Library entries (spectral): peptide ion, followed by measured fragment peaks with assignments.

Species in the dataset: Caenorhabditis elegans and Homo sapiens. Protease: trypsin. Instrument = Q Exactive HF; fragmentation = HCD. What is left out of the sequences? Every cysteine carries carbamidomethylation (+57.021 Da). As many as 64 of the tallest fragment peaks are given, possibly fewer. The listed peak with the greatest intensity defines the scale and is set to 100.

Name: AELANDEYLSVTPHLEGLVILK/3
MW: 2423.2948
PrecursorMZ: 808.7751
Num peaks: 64
173.092 46 a2
185.129 10 internal-LA
186.087 7 internal-AN
187.108 5 internal-SV
201.087 100 b2
201.123 7 internal-LS
215.139 6 internal-EL-CO
226.082 10
230.077 17 internal-ND
235.120 9 internal-PH
243.135 5 internal-EL
244.092 12
245.075 10 internal-DE
249.161 6 internal-YL-CO
260.197 24 y2
277.154 6 internal-YL
286.176 5 a3
288.156 5 internal-SVT
293.113 6 internal-EY
296.160 5 b3-H2O
299.171 4 internal-LAN
301.114 8 internal-AND
314.171 44 b3
359.120 22 internal-NDE
373.281 12 y3
385.205 5 b4
408.140 11 internal-DEY
413.126 7
414.198 6 internal-LAND
430.157 8 internal-ANDE
430.303 8
477.246 4 internal-PHLE
511.325 16 y9++
522.184 10 internal-NDEY
545.329 5
559.851 24 y10++
597.254 4 b6-NH3
610.375 10 y11++
642.458 7 y6
647.353 9 internal-PHLEGL
703.425 14 y13++
746.422 14
759.969 9 y14++
771.501 8 y7
841.499 7 y15++
847.470 7
859.507 13
884.590 9 y8
906.517 5
934.499 6
960.552 5
972.597 6
1021.649 8 y9
1033.573 7
1047.583 4
1118.695 48 y10
1146.655 11
1208.665 7
1219.742 22 y11
1259.748 7
1318.816 8 y12
1319.803 6
1405.844 22 y13
1518.924 9 y14
Match confidence: 0.99

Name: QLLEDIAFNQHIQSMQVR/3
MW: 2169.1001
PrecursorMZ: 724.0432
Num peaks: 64
175.119 14 y1
183.149 7
187.072 7
196.145 12
197.129 19
199.181 7
200.140 7
201.124 15
211.145 7
214.155 23 a2
215.139 8
219.113 7
223.108 100
224.139 10 b2-H2O
227.102 7
228.134 8
229.117 8
242.150 10 b2
243.135 8
251.103 26
260.197 13
279.098 10
334.141 8
338.209 7 b3-NH3
355.234 7 b3
358.162 17
366.130 48
378.128 11
433.202 8
437.168 13
460.313 8
461.314 9
470.224 6
471.233 8
488.236 6
580.273 14
620.319 11 y5
676.388 6
677.397 12
678.387 7
679.342 11
694.352 10 y11++
729.869 14 y12++
747.428 15
748.410 36
749.431 25
756.365 7
778.407 10
786.407 6 y13++
843.917 7 y14++
860.516 8
861.498 33
862.516 26
934.503 13
984.470 9
998.521 17 y8
1008.590 12
1009.590 16
1080.612 7
1126.570 8 y9
1194.645 7
1195.646 15
1196.667 9
1240.634 9 y10
Match confidence: 0.99

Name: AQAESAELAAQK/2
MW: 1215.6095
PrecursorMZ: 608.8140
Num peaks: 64
84.045 22 imm E-H2O
84.081 28 imm K-NH3
86.097 28 imm L/I
89.072 35
101.072 30 imm Q
102.056 19 imm E
110.072 28
112.088 8
120.082 13
127.051 6
128.082 8
129.066 10
129.103 50 y1-H2O
130.087 21 y1-NH3
131.082 26
136.076 26
141.103 7
143.082 7
145.097 14
147.113 45 y1
155.082 10
159.077 13
166.049 14
172.072 9
172.109 9 a2
173.092 12
173.129 7
175.119 36
183.077 48 b2-NH3
200.103 100 b2
201.088 12
201.124 8
204.135 8
215.139 9
226.120 12
227.104 7
251.152 13
257.163 7 y2-H2O
258.145 15 y2-NH3
266.125 8
271.140 26 b3
275.172 10 y2
288.118 10 internal-AES
346.210 20 y3
417.246 21 y4
424.194 9
434.201 12
467.225 13
472.244 8
495.233 16
517.720 8
519.722 14
526.226 41
527.720 10
530.333 9 y5
564.290 11 y11-H2O++
590.292 8
600.235 9
659.377 8 y6
730.413 8 y7
817.451 18 y8
920.415 7
946.487 11 y9
1017.521 34 y10
Match confidence: 0.99

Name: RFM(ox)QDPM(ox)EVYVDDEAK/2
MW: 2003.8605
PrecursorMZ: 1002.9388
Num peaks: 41
138.944 8
147.113 39 y1
164.493 9
175.119 18
201.124 11 y2-NH3
210.056 31
218.151 43 y2
235.143 10
241.777 9
244.091 11 internal-QD
245.864 9
247.461 9
302.721 14
329.180 13 y3-H2O
347.192 12 y3
414.188 9
462.221 22 y4
534.218 14 b8++
536.500 10
577.247 27 y5
579.266 12 b4
583.752 11 b9++
630.298 50 b5-CH4SO
676.321 16 y6
694.298 58 b5
839.370 16 y7
938.459 14 y8
938.936 88
962.432 14
970.941 100 p-CH4SO++
984.525 10
1067.440 15 b8
1166.494 17 b9
1247.588 26 y11-CH4SO
1265.569 17 b10-CH4SO
1311.588 11 y11
1364.635 20 b11-CH4SO
1415.658 15
1479.664 12 b12-CH4SO
1492.028 11
1594.642 17
Match confidence: 0.99

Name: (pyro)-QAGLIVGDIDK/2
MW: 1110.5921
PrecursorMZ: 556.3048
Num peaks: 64
84.045 7 a1
84.081 13 imm K-NH3
86.097 100 imm L/I
88.040 2 imm D
101.072 6 imm Q
102.056 8
110.072 22
115.087 3
120.081 31
129.103 16 y1-H2O
130.087 12 y1-NH3
136.076 15
141.103 3
143.118 9 internal-GL-CO
147.113 22 y1
155.082 4 a2
157.134 3
158.091 2
159.092 5
169.097 3
171.113 3 internal-GL
173.128 14
175.119 10
183.113 4
183.149 5
185.092 3
185.129 4
185.164 9 internal-IV-CO
187.108 4
187.144 3
199.108 3
199.181 4 internal-LI-CO
201.124 8 internal-DI-CO
210.056 5
211.144 4
213.160 5 internal-IV
227.102 3
227.176 3 internal-LI
229.118 4 internal-DI
233.129 3
243.134 2
260.197 3
262.140 12 y2
268.166 4
272.124 6 internal-VGD
286.141 3 internal-GDI
298.140 3
314.135 4
325.187 24 a4
353.182 17 b4
357.214 3 y3-H2O
375.223 8 y3
385.209 3 internal-IVGD
407.230 6
438.271 5
500.224 3
529.172 3
547.271 14 y5
628.271 3
642.256 2
646.341 18 y6
716.388 3
741.346 3
759.423 7 y7
Match confidence: 0.99

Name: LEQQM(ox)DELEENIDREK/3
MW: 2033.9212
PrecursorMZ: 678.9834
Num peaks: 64
143.118 11
146.093 9
147.113 46 y1
155.082 18
175.119 17
181.061 10
187.144 16
197.128 11
201.123 12
207.113 10
215.139 92 a2
216.099 12
217.082 10
226.119 10
226.155 18
240.098 31
241.081 11
243.134 44 b2
244.093 13
244.165 9
245.076 12
254.151 14
257.125 11
258.145 14 y2-H2O
263.069 11
300.135 65
328.129 100
387.134 11
399.166 25
432.256 26 y3
456.319 12
480.257 29
502.160 10
547.284 28 y4
573.300 17
592.275 11
628.805 12 y10-H2O++
635.315 14
637.814 11 y10++
646.321 14
660.362 17 y5
695.333 19 y11++
706.365 72
736.846 14 y12-CH4SO++
768.846 12 y12++
774.410 27 y6
775.388 10
792.364 24
823.869 12 y13-H2O++
824.372 23 y13-H2O++ isotope
855.908 10
856.400 20
856.891 13
862.421 16
879.892 11
886.438 13
887.896 17 y14-H2O++
903.453 25 y7
920.417 9
941.492 12
959.508 75
981.409 17
1032.496 31 y8
1145.592 21
Match confidence: 0.99